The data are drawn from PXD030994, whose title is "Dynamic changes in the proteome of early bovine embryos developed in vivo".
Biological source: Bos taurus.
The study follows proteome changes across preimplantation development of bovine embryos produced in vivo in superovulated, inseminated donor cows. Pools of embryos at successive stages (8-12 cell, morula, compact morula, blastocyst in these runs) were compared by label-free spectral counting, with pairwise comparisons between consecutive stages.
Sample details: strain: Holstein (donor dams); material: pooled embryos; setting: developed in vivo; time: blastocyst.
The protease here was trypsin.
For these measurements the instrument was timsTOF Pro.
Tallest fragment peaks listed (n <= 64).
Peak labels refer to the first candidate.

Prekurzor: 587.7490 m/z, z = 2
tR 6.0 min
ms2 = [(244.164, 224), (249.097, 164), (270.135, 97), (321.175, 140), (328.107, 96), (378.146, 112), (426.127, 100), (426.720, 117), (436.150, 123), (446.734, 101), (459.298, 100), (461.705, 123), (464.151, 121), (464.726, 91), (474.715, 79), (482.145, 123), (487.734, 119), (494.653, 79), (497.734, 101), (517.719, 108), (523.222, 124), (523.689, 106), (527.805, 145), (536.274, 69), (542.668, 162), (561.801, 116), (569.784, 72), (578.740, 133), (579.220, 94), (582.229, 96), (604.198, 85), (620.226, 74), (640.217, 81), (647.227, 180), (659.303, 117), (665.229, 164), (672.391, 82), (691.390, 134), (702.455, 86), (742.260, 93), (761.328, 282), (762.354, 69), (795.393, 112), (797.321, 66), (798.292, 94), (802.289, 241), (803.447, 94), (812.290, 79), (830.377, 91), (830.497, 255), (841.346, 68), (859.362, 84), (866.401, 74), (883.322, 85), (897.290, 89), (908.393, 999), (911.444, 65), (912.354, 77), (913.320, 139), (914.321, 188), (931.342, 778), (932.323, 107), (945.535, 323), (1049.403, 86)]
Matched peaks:
244.16: y2
761.33: y7
908.39: y8
931.34: b8
249.10: b2-H2O
582.23: b5-H2O
798.29: b7-H2O
913.32: b8-H2O
578.74: precursor-H2O²⁺
Candidate: EHFGEESDPK
Estimated probability: 0.90
Modified residues: none
Error: -8.8 ppm
Share of listed intensity explained: 32%
Source protein: Large ribosomal subunit protein mL38 (MRPL38, Q3ZBF3)
Taxon: Bos taurus